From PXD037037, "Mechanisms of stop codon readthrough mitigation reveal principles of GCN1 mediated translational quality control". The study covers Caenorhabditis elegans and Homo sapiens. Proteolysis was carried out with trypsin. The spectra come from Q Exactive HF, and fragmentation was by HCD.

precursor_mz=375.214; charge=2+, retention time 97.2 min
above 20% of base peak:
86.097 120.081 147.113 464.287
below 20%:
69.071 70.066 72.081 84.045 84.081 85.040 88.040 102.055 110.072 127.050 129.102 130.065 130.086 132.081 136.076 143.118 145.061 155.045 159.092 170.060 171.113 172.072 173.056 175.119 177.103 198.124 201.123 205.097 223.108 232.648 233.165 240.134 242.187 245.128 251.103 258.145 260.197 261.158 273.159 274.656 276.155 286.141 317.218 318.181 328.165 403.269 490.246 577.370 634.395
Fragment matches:
147.113  y1
260.197  y2
317.218  y3
464.287  y4
232.648  y4^2
577.370  y5
634.395  y6
173.056  b2
286.141  b3
129.102  y1-H2O
130.086  y1-NH3
242.187  y2-H2O
155.045  b2-H2O
88.040  a1
145.061  a2
258.145  a3
143.118  internal-GI-CO
171.113  internal-GI
177.103  internal-FG-CO
205.097  internal-FG
233.165  internal-IF-CO
261.158  internal-IF
318.181  internal-GIF
84.081  imm K-NH3
86.097  imm L/I
120.081  imm F
Peptide: DGIFGIK
Confidence: very high
Mods: none | Molecular formula: C35H56N8O10 | Intensity explained: 82% | Cleavages seen: 6 of 6 | Protein match: Chitin-binding type-2 domain-containing protein (C39D10.7, Q18529) | Protein's organism: Caenorhabditis elegans | Order taken from the database: none